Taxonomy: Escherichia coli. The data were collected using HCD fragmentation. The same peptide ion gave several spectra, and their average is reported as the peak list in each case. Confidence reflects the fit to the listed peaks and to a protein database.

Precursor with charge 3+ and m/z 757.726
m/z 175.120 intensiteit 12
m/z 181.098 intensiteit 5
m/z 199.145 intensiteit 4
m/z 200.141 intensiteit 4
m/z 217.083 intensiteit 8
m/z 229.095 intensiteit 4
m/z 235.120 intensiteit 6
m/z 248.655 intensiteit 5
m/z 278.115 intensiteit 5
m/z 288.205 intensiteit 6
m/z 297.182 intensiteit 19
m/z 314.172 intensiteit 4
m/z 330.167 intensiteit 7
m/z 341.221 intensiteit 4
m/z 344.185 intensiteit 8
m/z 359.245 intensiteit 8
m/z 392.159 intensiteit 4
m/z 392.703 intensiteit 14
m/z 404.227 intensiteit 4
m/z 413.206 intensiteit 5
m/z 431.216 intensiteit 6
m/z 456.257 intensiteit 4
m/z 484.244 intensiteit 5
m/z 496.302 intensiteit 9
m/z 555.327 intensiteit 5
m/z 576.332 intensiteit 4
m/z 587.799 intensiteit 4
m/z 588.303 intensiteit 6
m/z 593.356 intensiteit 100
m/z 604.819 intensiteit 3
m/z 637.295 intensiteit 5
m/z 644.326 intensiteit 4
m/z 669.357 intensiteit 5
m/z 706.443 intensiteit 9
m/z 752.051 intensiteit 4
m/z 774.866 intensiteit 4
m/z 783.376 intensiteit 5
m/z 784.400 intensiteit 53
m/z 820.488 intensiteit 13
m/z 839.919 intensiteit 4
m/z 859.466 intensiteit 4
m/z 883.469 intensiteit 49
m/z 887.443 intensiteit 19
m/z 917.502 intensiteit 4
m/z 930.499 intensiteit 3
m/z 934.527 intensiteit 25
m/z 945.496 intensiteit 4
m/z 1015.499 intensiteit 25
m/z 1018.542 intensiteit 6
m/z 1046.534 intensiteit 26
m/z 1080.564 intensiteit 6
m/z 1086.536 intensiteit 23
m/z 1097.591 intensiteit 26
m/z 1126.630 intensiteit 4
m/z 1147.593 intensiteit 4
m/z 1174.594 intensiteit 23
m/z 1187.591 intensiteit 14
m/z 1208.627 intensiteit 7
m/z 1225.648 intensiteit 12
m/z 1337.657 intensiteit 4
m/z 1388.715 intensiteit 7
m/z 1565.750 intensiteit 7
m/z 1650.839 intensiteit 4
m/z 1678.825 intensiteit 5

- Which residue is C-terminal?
  Arginine, symbol R.

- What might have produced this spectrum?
  IRGEVNDVYQYNNIPHALR, confident, 99%

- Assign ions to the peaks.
  y1 (175.120) | NN internal (229.095) | PH internal (235.120) | y4^2 (248.655) | YN internal (278.115) | y2 (288.205) | y5^2 (297.182) | y3 (359.245) | YNN internal (392.159) | b7^2 (392.703) | b4 (456.257) | y4 (496.302) | b5 (555.327) | y5-NH3 (576.332) | b10^2 (587.799) | y5 (593.356) | y10-NH3^2 (604.819) | y6 (706.443) | precursor-NH3^3 (752.051) | b13-NH3^2 (774.866) | b13^2 (783.376) | b7 (784.400) | y7 (820.488) | b14^2 (839.919) | b8 (883.469) | y8-NH3 (917.502) | y8 (934.527) | a9 (1018.542) | b9 (1046.534) | y9-NH3 (1080.564) | y9 (1097.591) | b10 (1174.594) | y10-NH3 (1208.627) | y10 (1225.648) | b11 (1337.657) | y11 (1388.715) | b13 (1565.750) | a14 (1650.839) | b14 (1678.825)

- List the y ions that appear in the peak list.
  y1, y2, y3, y4, y5, y6, y7, y8, y9, y10 and y11.

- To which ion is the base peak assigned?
  What appears at m/z 593.356 is y5, namely the last 5 residues (PHALR), charge 1+.